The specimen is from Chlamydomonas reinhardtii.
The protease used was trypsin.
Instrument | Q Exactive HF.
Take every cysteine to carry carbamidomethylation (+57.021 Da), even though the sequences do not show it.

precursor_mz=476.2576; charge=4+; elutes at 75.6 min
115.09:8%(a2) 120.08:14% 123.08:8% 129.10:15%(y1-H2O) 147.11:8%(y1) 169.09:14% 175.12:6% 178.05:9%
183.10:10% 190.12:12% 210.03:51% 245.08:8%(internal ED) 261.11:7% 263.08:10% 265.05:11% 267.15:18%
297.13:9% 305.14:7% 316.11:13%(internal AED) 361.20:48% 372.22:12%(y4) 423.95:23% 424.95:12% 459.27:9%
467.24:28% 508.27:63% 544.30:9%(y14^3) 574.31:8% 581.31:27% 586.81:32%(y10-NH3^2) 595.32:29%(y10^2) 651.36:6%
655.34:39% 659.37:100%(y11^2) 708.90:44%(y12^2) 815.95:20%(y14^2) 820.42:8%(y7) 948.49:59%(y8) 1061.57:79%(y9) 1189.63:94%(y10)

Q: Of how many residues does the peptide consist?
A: Its length is 17 residues.

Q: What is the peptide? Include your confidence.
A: AAEDVVKQIQERYPGAK - 99%